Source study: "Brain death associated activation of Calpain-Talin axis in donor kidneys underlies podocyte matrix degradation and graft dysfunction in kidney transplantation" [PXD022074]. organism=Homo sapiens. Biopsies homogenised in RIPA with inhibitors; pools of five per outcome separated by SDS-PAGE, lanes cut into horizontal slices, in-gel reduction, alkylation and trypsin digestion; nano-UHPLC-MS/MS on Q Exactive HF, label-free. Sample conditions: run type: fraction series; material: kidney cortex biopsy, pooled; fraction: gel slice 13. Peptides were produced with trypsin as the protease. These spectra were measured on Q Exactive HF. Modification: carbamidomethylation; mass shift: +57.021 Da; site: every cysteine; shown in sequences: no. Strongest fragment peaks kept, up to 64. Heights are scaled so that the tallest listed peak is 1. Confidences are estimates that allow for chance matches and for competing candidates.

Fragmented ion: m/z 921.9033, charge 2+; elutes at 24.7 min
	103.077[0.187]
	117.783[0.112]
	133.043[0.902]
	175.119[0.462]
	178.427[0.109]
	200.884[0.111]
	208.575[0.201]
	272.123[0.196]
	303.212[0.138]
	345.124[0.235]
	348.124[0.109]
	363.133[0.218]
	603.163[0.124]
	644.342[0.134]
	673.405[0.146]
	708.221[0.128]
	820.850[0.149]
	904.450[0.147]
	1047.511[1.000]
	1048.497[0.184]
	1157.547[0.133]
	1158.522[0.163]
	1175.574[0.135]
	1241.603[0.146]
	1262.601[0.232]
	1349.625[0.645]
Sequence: TTCMSSQGSDDEQIKR (prob. 0.99)
PTMs: only the fixed ones
Chemical formula: C70H119N23O31S2
Calculated mass: 1841.7884 Da
Mass error: +2.0 ppm
Bonds covered: 9 of 15
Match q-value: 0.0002
Observed mass: 1841.792 Da
Stretches of unproven order: G8-D11, E12-I14
Matched peaks: y1 = 175.119, y2 = 303.212, y5 = 673.405, y9 = 1047.511, y10 = 1175.574, y11 = 1262.601, y12 = 1349.625, y14(2+) = 820.850, b3 = 363.133, y10-H2O = 1157.547, y10-NH3 = 1158.522, b3-H2O = 345.124, imm(C(cam)) = 133.043